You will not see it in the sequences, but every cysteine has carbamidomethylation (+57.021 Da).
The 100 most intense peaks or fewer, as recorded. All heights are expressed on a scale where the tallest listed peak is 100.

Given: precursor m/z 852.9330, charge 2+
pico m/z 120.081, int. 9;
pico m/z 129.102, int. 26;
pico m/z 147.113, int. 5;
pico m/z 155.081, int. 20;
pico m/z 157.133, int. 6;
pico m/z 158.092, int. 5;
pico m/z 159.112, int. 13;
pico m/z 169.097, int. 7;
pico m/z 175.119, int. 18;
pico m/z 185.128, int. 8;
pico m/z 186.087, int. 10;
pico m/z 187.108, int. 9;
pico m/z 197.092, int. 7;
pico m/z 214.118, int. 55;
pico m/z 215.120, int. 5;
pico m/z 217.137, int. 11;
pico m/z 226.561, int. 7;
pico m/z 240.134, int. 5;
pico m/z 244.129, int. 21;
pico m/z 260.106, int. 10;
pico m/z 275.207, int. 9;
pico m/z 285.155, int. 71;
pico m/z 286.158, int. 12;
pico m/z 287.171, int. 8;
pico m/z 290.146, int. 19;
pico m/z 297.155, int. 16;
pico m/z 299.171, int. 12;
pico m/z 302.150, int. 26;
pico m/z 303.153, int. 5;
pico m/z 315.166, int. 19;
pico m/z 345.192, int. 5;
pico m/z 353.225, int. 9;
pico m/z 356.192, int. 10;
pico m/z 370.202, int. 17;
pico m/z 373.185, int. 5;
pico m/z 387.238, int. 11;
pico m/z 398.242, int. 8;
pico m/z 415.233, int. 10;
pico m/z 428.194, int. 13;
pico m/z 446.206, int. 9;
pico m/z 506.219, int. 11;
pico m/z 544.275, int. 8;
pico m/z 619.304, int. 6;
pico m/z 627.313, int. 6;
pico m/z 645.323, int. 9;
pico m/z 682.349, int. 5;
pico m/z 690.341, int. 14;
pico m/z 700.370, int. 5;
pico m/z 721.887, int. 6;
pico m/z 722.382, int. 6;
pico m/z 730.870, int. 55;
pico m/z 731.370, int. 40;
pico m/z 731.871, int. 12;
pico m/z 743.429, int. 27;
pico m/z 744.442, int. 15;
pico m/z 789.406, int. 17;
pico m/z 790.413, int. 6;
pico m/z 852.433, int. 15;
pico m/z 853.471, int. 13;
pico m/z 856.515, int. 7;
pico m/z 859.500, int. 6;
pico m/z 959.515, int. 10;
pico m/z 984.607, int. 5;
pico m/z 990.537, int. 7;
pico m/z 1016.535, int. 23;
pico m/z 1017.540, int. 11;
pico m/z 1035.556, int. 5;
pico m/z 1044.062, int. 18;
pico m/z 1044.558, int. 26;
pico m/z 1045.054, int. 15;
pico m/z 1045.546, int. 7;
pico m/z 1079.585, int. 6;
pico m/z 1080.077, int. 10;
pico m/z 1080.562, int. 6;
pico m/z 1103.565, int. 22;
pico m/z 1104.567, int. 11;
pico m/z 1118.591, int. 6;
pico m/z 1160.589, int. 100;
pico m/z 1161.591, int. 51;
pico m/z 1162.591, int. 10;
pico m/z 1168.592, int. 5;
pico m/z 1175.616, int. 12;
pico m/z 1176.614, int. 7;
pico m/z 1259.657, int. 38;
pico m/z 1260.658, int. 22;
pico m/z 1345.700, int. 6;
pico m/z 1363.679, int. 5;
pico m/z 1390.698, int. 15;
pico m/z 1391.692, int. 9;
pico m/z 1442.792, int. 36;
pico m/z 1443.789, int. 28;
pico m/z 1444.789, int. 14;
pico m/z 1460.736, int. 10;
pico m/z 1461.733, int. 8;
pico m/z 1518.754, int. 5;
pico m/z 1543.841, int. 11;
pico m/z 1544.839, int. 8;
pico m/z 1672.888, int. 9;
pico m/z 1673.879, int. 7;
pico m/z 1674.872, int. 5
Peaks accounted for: 158.092: y1-NH3, 159.112: a2, 169.097: b2-H2O, 175.119: y1, 187.108: b2, 244.129: b3, 260.106: internal GAM, 287.171: a4, 290.146: y2, 297.155: b4-H2O, 315.166: b4, 428.194: b5-H2O, 446.206: b5, 506.219: y4, 619.304: y5, 690.341: y6, 789.406: y7, 790.413: y7 M+1, 959.515: y9, 1016.535: y10, 1017.540: y10 M+1, 1103.565: y11, 1104.567: y11 M+1, 1160.589: y12, 1161.591: y12 M+1, 1162.591: y12 M+2, 1259.657: y13, 1260.658: y13 M+1, 1390.698: y14, 1391.692: y14 M+1, 1518.754: y16
Ranked matches: {"SVGAMVGSGGIVAITDDR": "99%"}
PTMs: none
Theoretical neutral mass: 1703.8512 Da
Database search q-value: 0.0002
Organism: Fervidobacterium pennivorans
Order not fixed by the main ion series: S1-V2, G10-I11, T15-D16
Probable second peptide in the scan: VNAIAPGFIETPMTEKLPEEIKK [z=3] - 147.113: y1, 214.118: b2, 275.207: y2, 285.155: b3, 398.242: b4, 743.429: y6, 856.515: y7, 984.607: y8, 1442.792: y12, 1543.841: y13, 1672.888: y14

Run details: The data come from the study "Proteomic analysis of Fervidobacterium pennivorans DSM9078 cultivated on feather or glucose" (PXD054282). The sample was sourced from Fervidobacterium pennivorans DSM 9078. Experimental condition: strain: DSM 9078; genome: CP003260. The digest was prepared with trypsin. Spectra were acquired on Orbitrap Exploris 480.